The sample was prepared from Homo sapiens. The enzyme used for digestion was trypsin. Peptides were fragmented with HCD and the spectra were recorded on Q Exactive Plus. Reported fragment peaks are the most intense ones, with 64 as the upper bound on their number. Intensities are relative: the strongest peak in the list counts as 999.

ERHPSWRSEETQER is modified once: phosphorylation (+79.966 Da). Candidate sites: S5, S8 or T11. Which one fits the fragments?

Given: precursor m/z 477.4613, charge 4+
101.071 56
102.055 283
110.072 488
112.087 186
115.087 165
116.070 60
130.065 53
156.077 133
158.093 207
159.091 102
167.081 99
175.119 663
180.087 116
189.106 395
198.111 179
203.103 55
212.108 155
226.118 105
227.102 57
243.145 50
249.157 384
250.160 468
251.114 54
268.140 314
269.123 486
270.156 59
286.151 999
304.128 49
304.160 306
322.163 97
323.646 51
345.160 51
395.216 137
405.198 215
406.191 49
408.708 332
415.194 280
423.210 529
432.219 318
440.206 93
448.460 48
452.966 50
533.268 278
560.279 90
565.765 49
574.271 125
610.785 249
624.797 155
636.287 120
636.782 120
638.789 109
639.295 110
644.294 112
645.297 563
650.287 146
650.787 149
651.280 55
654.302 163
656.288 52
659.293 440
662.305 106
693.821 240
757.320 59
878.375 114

y9++ at 610.785 and y7 at 878.375 will fit S5 but will not fit S8. The evidence from y4 at 533.268, y9++ at 610.785 and y7 at 878.375 fits S5 and not T11. Site: S5. Peptide: ERHPS[Phospho]WRSEETQER.

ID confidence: 90%
Not ruled out: ERHPSWRS[Phospho]EETQER - 5%
Explained peaks (best match): {"101.071": "Q immonium", "102.055": "a1", "110.072": "H immonium", "112.087": "R-NH3 immonium", "158.093": "y1-NH3", "159.091": "W immonium", "175.119": "y1", "203.103": "b3-H2O++", "212.108": "b3++", "268.140": "b2-H2O", "269.123": "b2-NH3", "286.151": "b2", "304.160": "y2", "395.216": "a3", "405.198": "b3-H2O", "415.194": "y3-NH3", "423.210": "b3", "432.219": "y3", "452.966": "precursor-H3PO4++++", "533.268": "y4", "574.271": "b9-H3PO4++", "610.785": "y9++", "638.789": "b10-H3PO4++", "639.295": "b10-H3PO4++ isotope", "644.294": "y5-H2O", "645.297": "y10-H3PO4++", "662.305": "y5", "693.821": "y11-H3PO4++", "878.375": "y7"}